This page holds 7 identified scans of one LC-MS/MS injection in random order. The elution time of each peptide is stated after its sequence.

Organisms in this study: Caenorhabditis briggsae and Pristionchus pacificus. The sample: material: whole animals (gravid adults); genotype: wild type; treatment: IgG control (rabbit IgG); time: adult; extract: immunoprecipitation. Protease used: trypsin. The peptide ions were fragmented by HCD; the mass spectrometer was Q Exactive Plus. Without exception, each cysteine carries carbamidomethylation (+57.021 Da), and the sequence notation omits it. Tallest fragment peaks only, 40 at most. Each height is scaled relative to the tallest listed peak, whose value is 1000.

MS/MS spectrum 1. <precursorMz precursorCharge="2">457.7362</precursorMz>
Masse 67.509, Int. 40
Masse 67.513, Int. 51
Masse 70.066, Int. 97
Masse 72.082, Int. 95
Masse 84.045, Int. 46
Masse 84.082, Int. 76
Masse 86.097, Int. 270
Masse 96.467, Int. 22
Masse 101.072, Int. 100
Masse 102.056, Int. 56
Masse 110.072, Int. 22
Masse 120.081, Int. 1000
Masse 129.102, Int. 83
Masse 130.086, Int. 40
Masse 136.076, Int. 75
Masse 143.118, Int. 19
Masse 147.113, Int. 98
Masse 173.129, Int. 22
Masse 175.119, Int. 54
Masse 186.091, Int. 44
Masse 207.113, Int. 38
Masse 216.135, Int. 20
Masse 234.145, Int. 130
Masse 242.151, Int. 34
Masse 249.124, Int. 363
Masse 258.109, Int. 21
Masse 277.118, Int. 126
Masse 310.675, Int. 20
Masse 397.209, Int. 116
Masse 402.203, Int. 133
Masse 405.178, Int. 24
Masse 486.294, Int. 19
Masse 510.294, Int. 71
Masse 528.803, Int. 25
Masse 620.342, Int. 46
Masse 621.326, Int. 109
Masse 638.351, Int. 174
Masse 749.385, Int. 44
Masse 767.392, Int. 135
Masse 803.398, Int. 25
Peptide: FEQLYSK, confident
Annotated peaks:
Masse 67.509, Int. 40 (none)
Masse 67.513, Int. 51 (none)
Masse 70.066, Int. 97 (none)
Masse 72.082, Int. 95 (none)
Masse 84.045, Int. 46 (imm. E-H2O)
Masse 84.082, Int. 76 (imm. K-NH3)
Masse 86.097, Int. 270 (imm. L/I)
Masse 96.467, Int. 22 (none)
Masse 101.072, Int. 100 (imm. Q)
Masse 102.056, Int. 56 (imm. E)
Masse 110.072, Int. 22 (none)
Masse 120.081, Int. 1000 (imm. F)
Masse 129.102, Int. 83 (y1-H2O)
Masse 130.086, Int. 40 (y1-NH3)
Masse 136.076, Int. 75 (imm. Y)
Masse 143.118, Int. 19 (none)
Masse 147.113, Int. 98 (y1)
Masse 173.129, Int. 22 (none)
Masse 175.119, Int. 54 (none)
Masse 186.091, Int. 44 (none)
Masse 207.113, Int. 38 (none)
Masse 216.135, Int. 20 (y2-H2O)
Masse 234.145, Int. 130 (y2)
Masse 242.151, Int. 34 (internal-QL)
Masse 249.124, Int. 363 (a2)
Masse 258.109, Int. 21 (internal-EQ)
Masse 277.118, Int. 126 (b2)
Masse 310.675, Int. 20 (y5-H2O^2)
Masse 397.209, Int. 116 (y3)
Masse 402.203, Int. 133 (none)
Masse 405.178, Int. 24 (b3)
Masse 486.294, Int. 19 (none)
Masse 510.294, Int. 71 (y4)
Masse 528.803, Int. 25 (none)
Masse 620.342, Int. 46 (y5-H2O)
Masse 621.326, Int. 109 (y5-NH3)
Masse 638.351, Int. 174 (y5)
Masse 749.385, Int. 44 (y6-H2O)
Masse 767.392, Int. 135 (y6)
Masse 803.398, Int. 25 (none)
Recorded at 43.0 min

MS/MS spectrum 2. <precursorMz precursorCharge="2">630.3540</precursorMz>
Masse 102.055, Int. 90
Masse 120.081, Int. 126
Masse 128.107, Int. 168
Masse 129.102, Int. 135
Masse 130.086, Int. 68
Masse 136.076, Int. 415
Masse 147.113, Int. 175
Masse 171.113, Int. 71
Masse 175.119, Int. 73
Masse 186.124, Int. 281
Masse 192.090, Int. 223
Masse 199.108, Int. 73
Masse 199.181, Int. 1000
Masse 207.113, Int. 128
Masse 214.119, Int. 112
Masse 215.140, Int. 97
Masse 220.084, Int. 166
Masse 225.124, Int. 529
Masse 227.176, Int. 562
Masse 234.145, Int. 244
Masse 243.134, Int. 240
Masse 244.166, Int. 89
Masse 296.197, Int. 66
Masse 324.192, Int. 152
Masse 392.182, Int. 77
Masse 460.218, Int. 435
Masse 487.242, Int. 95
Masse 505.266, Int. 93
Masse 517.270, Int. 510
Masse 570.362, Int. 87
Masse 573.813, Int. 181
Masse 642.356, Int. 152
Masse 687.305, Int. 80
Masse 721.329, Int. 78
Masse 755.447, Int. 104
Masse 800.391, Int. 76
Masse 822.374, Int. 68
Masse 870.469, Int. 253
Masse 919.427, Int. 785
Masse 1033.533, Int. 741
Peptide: LLYDLSHAISK, confident
Annotated peaks:
Masse 102.055, Int. 90 (none)
Masse 120.081, Int. 126 (none)
Masse 128.107, Int. 168 (none)
Masse 129.102, Int. 135 (y1-H2O)
Masse 130.086, Int. 68 (y1-NH3)
Masse 136.076, Int. 415 (imm. Y)
Masse 147.113, Int. 175 (y1)
Masse 171.113, Int. 71 (none)
Masse 175.119, Int. 73 (none)
Masse 186.124, Int. 281 (none)
Masse 192.090, Int. 223 (none)
Masse 199.108, Int. 73 (none)
Masse 199.181, Int. 1000 (a2)
Masse 207.113, Int. 128 (none)
Masse 214.119, Int. 112 (none)
Masse 215.140, Int. 97 (none)
Masse 220.084, Int. 166 (none)
Masse 225.124, Int. 529 (none)
Masse 227.176, Int. 562 (b2)
Masse 234.145, Int. 244 (y2)
Masse 243.134, Int. 240 (none)
Masse 244.166, Int. 89 (none)
Masse 296.197, Int. 66 (none)
Masse 324.192, Int. 152 (none)
Masse 392.182, Int. 77 (internal-LYD)
Masse 460.218, Int. 435 (none)
Masse 487.242, Int. 95 (none)
Masse 505.266, Int. 93 (b4)
Masse 517.270, Int. 510 (y9^2)
Masse 570.362, Int. 87 (none)
Masse 573.813, Int. 181 (y10^2)
Masse 642.356, Int. 152 (y6)
Masse 687.305, Int. 80 (none)
Masse 721.329, Int. 78 (none)
Masse 755.447, Int. 104 (y7)
Masse 800.391, Int. 76 (none)
Masse 822.374, Int. 68 (none)
Masse 870.469, Int. 253 (y8)
Masse 919.427, Int. 785 (none)
Masse 1033.533, Int. 741 (y9)
Recorded at 73.3 min

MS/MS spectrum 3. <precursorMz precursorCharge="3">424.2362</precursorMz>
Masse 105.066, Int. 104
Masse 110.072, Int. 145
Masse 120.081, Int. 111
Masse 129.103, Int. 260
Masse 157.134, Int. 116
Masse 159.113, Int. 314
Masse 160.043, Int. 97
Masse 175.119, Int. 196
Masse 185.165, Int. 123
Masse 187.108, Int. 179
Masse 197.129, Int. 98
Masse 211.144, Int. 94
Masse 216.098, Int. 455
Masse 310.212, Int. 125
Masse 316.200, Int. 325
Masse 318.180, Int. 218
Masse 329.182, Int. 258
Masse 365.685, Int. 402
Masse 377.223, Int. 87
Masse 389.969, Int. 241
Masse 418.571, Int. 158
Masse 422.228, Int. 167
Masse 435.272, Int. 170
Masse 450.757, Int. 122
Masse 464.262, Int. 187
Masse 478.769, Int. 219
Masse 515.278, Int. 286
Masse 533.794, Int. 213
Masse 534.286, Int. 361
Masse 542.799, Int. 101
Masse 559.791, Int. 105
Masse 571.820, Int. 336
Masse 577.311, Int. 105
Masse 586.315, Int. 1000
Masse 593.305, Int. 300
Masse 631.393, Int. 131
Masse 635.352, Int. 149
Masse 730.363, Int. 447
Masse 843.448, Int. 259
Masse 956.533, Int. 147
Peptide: VSQLLHEAAFR, confident
Annotated peaks:
Masse 105.066, Int. 104 (none)
Masse 110.072, Int. 145 (imm. H)
Masse 120.081, Int. 111 (imm. F)
Masse 129.103, Int. 260 (none)
Masse 157.134, Int. 116 (none)
Masse 159.113, Int. 314 (a2)
Masse 160.043, Int. 97 (none)
Masse 175.119, Int. 196 (y1)
Masse 185.165, Int. 123 (none)
Masse 187.108, Int. 179 (b2)
Masse 197.129, Int. 98 (none)
Masse 211.144, Int. 94 (none)
Masse 216.098, Int. 455 (internal-SQ)
Masse 310.212, Int. 125 (none)
Masse 316.200, Int. 325 (none)
Masse 318.180, Int. 218 (none)
Masse 329.182, Int. 258 (internal-SQL)
Masse 365.685, Int. 402 (y6^2)
Masse 377.223, Int. 87 (none)
Masse 389.969, Int. 241 (none)
Masse 418.571, Int. 158 (none)
Masse 422.228, Int. 167 (y7^2)
Masse 435.272, Int. 170 (none)
Masse 450.757, Int. 122 (none)
Masse 464.262, Int. 187 (y4)
Masse 478.769, Int. 219 (y8^2)
Masse 515.278, Int. 286 (none)
Masse 533.794, Int. 213 (y9-H2O^2)
Masse 534.286, Int. 361 (y9-NH3^2)
Masse 542.799, Int. 101 (y9^2)
Masse 559.791, Int. 105 (none)
Masse 571.820, Int. 336 (none)
Masse 577.311, Int. 105 (y10-H2O^2)
Masse 586.315, Int. 1000 (y10^2)
Masse 593.305, Int. 300 (y5)
Masse 631.393, Int. 131 (none)
Masse 635.352, Int. 149 (none)
Masse 730.363, Int. 447 (y6)
Masse 843.448, Int. 259 (y7)
Masse 956.533, Int. 147 (y8)
Recorded at 57.4 min

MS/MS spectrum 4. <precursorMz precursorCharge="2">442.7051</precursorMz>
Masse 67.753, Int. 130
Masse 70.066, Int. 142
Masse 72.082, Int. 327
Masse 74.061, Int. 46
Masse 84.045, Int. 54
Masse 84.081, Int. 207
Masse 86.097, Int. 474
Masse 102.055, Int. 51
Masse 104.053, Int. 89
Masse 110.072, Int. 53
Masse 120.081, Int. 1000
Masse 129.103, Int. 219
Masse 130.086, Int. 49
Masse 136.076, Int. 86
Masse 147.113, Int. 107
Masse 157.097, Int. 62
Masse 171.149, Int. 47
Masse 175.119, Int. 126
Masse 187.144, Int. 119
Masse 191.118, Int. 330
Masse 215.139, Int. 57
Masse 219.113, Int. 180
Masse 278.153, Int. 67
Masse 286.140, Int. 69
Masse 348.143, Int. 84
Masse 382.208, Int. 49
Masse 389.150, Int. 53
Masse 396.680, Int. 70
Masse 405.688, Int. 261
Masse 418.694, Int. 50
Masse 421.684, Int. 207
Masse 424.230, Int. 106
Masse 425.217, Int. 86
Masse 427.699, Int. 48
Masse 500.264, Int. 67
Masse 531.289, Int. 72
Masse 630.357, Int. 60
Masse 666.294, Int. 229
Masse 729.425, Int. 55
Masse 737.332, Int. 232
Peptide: FAMQEMK, probable
Annotated peaks:
Masse 67.753, Int. 130 (none)
Masse 70.066, Int. 142 (none)
Masse 72.082, Int. 327 (none)
Masse 74.061, Int. 46 (none)
Masse 84.045, Int. 54 (imm. E-H2O)
Masse 84.081, Int. 207 (imm. K-NH3)
Masse 86.097, Int. 474 (none)
Masse 102.055, Int. 51 (imm. E)
Masse 104.053, Int. 89 (imm. M)
Masse 110.072, Int. 53 (none)
Masse 120.081, Int. 1000 (imm. F)
Masse 129.103, Int. 219 (y1-H2O)
Masse 130.086, Int. 49 (y1-NH3)
Masse 136.076, Int. 86 (none)
Masse 147.113, Int. 107 (y1)
Masse 157.097, Int. 62 (none)
Masse 171.149, Int. 47 (none)
Masse 175.119, Int. 126 (none)
Masse 187.144, Int. 119 (none)
Masse 191.118, Int. 330 (a2)
Masse 215.139, Int. 57 (none)
Masse 219.113, Int. 180 (b2)
Masse 278.153, Int. 67 (y2)
Masse 286.140, Int. 69 (none)
Masse 348.143, Int. 84 (none)
Masse 382.208, Int. 49 (none)
Masse 389.150, Int. 53 (internal-MQE)
Masse 396.680, Int. 70 (none)
Masse 405.688, Int. 261 (none)
Masse 418.694, Int. 50 (none)
Masse 421.684, Int. 207 (none)
Masse 424.230, Int. 106 (none)
Masse 425.217, Int. 86 (none)
Masse 427.699, Int. 48 (none)
Masse 500.264, Int. 67 (none)
Masse 531.289, Int. 72 (none)
Masse 630.357, Int. 60 (none)
Masse 666.294, Int. 229 (y5)
Masse 729.425, Int. 55 (none)
Masse 737.332, Int. 232 (y6)
Recorded at 47.1 min

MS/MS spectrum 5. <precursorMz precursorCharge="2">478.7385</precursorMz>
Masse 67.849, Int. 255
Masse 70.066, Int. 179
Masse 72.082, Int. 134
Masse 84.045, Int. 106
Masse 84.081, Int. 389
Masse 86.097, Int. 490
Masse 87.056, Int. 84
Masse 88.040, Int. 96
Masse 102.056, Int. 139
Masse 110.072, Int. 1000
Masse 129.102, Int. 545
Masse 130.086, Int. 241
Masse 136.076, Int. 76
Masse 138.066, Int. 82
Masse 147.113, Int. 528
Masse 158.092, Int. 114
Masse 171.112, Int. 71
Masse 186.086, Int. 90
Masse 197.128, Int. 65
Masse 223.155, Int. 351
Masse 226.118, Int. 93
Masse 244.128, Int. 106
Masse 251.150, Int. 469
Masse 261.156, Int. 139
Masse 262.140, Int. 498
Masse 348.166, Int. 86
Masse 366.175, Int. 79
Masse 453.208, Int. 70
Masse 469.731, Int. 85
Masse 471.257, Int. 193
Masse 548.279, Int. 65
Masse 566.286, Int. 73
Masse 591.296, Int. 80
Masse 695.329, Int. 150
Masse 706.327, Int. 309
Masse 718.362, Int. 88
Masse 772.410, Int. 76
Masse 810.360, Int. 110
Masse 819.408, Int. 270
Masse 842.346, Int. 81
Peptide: HLDSIEDK, confident
Annotated peaks:
Masse 67.849, Int. 255 (none)
Masse 70.066, Int. 179 (none)
Masse 72.082, Int. 134 (none)
Masse 84.045, Int. 106 (imm. E-H2O)
Masse 84.081, Int. 389 (imm. K-NH3)
Masse 86.097, Int. 490 (imm. L/I)
Masse 87.056, Int. 84 (none)
Masse 88.040, Int. 96 (imm. D)
Masse 102.056, Int. 139 (imm. E)
Masse 110.072, Int. 1000 (imm. H)
Masse 129.102, Int. 545 (y1-H2O)
Masse 130.086, Int. 241 (y1-NH3)
Masse 136.076, Int. 76 (none)
Masse 138.066, Int. 82 (none)
Masse 147.113, Int. 528 (y1)
Masse 158.092, Int. 114 (none)
Masse 171.112, Int. 71 (none)
Masse 186.086, Int. 90 (none)
Masse 197.128, Int. 65 (none)
Masse 223.155, Int. 351 (a2)
Masse 226.118, Int. 93 (none)
Masse 244.128, Int. 106 (y2-H2O)
Masse 251.150, Int. 469 (b2)
Masse 261.156, Int. 139 (none)
Masse 262.140, Int. 498 (y2)
Masse 348.166, Int. 86 (b6^2)
Masse 366.175, Int. 79 (b3)
Masse 453.208, Int. 70 (b4)
Masse 469.731, Int. 85 (precursor-H2O^2)
Masse 471.257, Int. 193 (none)
Masse 548.279, Int. 65 (b5-H2O)
Masse 566.286, Int. 73 (b5)
Masse 591.296, Int. 80 (y5)
Masse 695.329, Int. 150 (b6)
Masse 706.327, Int. 309 (y6)
Masse 718.362, Int. 88 (none)
Masse 772.410, Int. 76 (none)
Masse 810.360, Int. 110 (b7)
Masse 819.408, Int. 270 (y7)
Masse 842.346, Int. 81 (none)
Recorded at 22.1 min

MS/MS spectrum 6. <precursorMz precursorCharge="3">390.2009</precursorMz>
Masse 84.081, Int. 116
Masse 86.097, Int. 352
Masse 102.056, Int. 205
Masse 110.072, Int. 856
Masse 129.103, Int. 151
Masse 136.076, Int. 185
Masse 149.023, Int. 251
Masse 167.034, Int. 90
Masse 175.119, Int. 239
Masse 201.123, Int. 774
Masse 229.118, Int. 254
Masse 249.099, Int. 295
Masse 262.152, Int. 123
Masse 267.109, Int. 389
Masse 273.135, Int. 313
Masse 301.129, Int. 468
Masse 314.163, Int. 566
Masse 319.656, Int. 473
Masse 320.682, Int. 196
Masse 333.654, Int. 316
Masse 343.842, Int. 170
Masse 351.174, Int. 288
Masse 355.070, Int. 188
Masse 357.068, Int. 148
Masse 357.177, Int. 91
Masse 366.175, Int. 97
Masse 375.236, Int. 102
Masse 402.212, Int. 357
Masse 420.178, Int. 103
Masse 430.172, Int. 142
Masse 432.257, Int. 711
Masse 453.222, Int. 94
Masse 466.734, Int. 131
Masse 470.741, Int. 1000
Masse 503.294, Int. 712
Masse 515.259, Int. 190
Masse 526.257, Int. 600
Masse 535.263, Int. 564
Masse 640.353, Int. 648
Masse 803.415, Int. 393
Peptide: VEHYHAGLSR, confident
Annotated peaks:
Masse 84.081, Int. 116 (none)
Masse 86.097, Int. 352 (imm. L/I)
Masse 102.056, Int. 205 (imm. E)
Masse 110.072, Int. 856 (imm. H)
Masse 129.103, Int. 151 (none)
Masse 136.076, Int. 185 (imm. Y)
Masse 149.023, Int. 251 (none)
Masse 167.034, Int. 90 (none)
Masse 175.119, Int. 239 (y1)
Masse 201.123, Int. 774 (a2)
Masse 229.118, Int. 254 (b2)
Masse 249.099, Int. 295 (internal-EH-H2O)
Masse 262.152, Int. 123 (y2)
Masse 267.109, Int. 389 (internal-EH)
Masse 273.135, Int. 313 (internal-HY-CO)
Masse 301.129, Int. 468 (internal-HY)
Masse 314.163, Int. 566 (y8^3)
Masse 319.656, Int. 473 (none)
Masse 320.682, Int. 196 (y6^2)
Masse 333.654, Int. 316 (b5^2)
Masse 343.842, Int. 170 (none)
Masse 351.174, Int. 288 (none)
Masse 355.070, Int. 188 (none)
Masse 357.068, Int. 148 (none)
Masse 357.177, Int. 91 (y9^3)
Masse 366.175, Int. 97 (b3)
Masse 375.236, Int. 102 (y3)
Masse 402.212, Int. 357 (y7^2)
Masse 420.178, Int. 103 (none)
Masse 430.172, Int. 142 (internal-EHY)
Masse 432.257, Int. 711 (y4)
Masse 453.222, Int. 94 (none)
Masse 466.734, Int. 131 (none)
Masse 470.741, Int. 1000 (y8^2)
Masse 503.294, Int. 712 (y5)
Masse 515.259, Int. 190 (none)
Masse 526.257, Int. 600 (y9-H2O^2)
Masse 535.263, Int. 564 (y9^2)
Masse 640.353, Int. 648 (y6)
Masse 803.415, Int. 393 (y7)
Recorded at 20.5 min

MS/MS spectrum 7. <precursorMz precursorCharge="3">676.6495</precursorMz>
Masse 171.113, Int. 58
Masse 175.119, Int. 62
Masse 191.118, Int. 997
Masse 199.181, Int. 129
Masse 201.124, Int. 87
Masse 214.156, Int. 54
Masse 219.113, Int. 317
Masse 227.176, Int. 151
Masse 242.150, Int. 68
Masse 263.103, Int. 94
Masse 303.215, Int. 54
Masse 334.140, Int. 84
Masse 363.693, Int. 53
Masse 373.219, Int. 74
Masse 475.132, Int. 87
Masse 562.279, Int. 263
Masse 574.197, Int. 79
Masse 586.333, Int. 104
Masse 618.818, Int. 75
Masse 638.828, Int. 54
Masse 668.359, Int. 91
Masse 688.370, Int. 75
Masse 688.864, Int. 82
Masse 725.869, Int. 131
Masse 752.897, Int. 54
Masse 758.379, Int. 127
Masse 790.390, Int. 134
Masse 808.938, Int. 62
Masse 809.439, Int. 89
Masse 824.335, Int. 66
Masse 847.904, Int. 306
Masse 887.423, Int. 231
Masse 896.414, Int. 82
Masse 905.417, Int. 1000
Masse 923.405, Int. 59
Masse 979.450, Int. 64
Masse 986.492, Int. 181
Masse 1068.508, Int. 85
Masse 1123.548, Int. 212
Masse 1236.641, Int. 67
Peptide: AFDDEDVIHVEGDVNPTR, confident
Annotated peaks:
Masse 171.113, Int. 58 (none)
Masse 175.119, Int. 62 (y1)
Masse 191.118, Int. 997 (a2)
Masse 199.181, Int. 129 (none)
Masse 201.124, Int. 87 (none)
Masse 214.156, Int. 54 (none)
Masse 219.113, Int. 317 (b2)
Masse 227.176, Int. 151 (none)
Masse 242.150, Int. 68 (none)
Masse 263.103, Int. 94 (internal-FD)
Masse 303.215, Int. 54 (none)
Masse 334.140, Int. 84 (b3)
Masse 363.693, Int. 53 (none)
Masse 373.219, Int. 74 (y3)
Masse 475.132, Int. 87 (internal-DDED)
Masse 562.279, Int. 263 (y10^2)
Masse 574.197, Int. 79 (none)
Masse 586.333, Int. 104 (y5)
Masse 618.818, Int. 75 (y11^2)
Masse 638.828, Int. 54 (none)
Masse 668.359, Int. 91 (y12^2)
Masse 688.370, Int. 75 (none)
Masse 688.864, Int. 82 (none)
Masse 725.869, Int. 131 (y13^2)
Masse 752.897, Int. 54 (none)
Masse 758.379, Int. 127 (y7)
Masse 790.390, Int. 134 (y14^2)
Masse 808.938, Int. 62 (none)
Masse 809.439, Int. 89 (none)
Masse 824.335, Int. 66 (none)
Masse 847.904, Int. 306 (y15^2)
Masse 887.423, Int. 231 (y8)
Masse 896.414, Int. 82 (y16-H2O^2)
Masse 905.417, Int. 1000 (y16^2)
Masse 923.405, Int. 59 (none)
Masse 979.450, Int. 64 (none)
Masse 986.492, Int. 181 (y9)
Masse 1068.508, Int. 85 (none)
Masse 1123.548, Int. 212 (y10)
Masse 1236.641, Int. 67 (y11)
Recorded at 75.2 min